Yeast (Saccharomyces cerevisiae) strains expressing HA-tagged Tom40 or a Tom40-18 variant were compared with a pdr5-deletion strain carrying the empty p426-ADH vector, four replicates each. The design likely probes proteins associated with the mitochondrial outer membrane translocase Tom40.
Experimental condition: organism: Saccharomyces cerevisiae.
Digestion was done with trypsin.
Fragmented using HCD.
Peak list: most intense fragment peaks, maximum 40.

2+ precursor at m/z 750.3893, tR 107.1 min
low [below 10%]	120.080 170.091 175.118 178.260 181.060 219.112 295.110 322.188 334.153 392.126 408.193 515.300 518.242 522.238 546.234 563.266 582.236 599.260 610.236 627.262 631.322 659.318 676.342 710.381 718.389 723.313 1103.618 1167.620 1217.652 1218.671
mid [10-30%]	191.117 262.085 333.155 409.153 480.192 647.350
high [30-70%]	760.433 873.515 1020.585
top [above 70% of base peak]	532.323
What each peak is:
120.080 → Imm-F
175.118 → y1+
191.117 → a2+
219.112 → b2+
262.085 → NM[Oxidation] internal
295.110 → M[Oxidation]F internal
322.188 → y2+
333.155 → b3+
408.193 → M[Oxidation]FI internal
409.153 → FNM[Oxidation] internal
480.192 → b4+
515.300 → y4-NH3+
522.238 → NM[Oxidation]FI internal
532.323 → y4+
599.260 → a5+
610.236 → b5-NH3+
627.262 → b5+
647.350 → y5+
676.342 → b6-CH4SO+
718.389 → p-CH4SO++
723.313 → b6-NH3+
760.433 → y6+
873.515 → y7+
1020.585 → y8+
1103.618 → y9-CH4SO+
1167.620 → y9+
Peptide: AFNM[Oxidation]FILDPIFR
Probability correct: 0.99
Lower-ranked matches: none in contention
Mods: oxidation on M4 | Mass error: -0.1 ppm | Explained intensity: 90% | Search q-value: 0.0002 | Precursor neutral mass: 1498.764 Da | Order taken from the database: A1-F2, P9-I10